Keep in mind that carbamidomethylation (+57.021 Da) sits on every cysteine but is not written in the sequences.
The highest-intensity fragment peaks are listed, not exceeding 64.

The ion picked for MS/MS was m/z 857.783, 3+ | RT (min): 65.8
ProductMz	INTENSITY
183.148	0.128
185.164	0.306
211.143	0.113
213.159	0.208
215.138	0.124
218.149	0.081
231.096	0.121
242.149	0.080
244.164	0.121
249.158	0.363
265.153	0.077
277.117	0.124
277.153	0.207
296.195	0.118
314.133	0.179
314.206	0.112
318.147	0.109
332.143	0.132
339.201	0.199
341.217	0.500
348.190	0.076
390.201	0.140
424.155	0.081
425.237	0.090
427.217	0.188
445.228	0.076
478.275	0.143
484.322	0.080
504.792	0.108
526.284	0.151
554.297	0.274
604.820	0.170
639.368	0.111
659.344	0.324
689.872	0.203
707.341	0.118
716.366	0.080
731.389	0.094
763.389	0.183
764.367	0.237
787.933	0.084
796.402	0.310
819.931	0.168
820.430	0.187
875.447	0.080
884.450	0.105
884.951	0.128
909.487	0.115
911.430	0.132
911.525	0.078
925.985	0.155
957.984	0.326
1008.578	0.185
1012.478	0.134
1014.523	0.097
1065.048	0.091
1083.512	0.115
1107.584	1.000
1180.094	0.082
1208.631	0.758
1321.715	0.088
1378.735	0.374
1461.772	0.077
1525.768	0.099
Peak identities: 185.16 a2; 213.16 b2; 215.14 internal-LT; 218.15 y2; 231.10 internal-TE; 277.12 internal-FE; 296.20 b3-H2O; 314.13 internal-TET-H2O; 314.21 b3; 318.15 internal-LM(ox)G; 332.14 internal-TET; 390.20 internal-IFE; 425.24 b4-H2O; 445.23 internal-LTET; 526.28 b5-H2O; 554.30 y11++; 604.82 y12++; 639.37 b6-H2O; 659.34 y7; 689.87 y14++; 731.39 y15-CH4SO++; 763.39 y15++; 787.93 y16-CH4SO++; 796.40 y8; 819.93 y16++; 820.43 y16++ 13C; 875.45 y17-H2O++; 884.45 y17++; 884.95 y17++ 13C; 909.49 y9; 925.99 y18-CH4SO++; 957.98 y18++; 1014.52 y19++; 1065.05 y20++; 1107.58 y11; 1180.09 y22++; 1208.63 y12; 1321.72 y13; 1378.74 y14; 1461.77 y15-CH4SO; 1525.77 y15
Peptide: VLTETIFELM(ox)GITPTLHGGQAQAK, probability 0.99
Molecular formula: C114H187N29O36S | Monoisotopic mass: 2570.3414 Da | Explained intensity: 69% | Cleavages seen: 16 of 23 | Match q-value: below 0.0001 | Residues whose order the peaks leave open: V1-L2, P14-T15, G18-Q22, A23-K24

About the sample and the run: enzyme=trypsin. Setup: Orbitrap Fusion Lumos, HCD.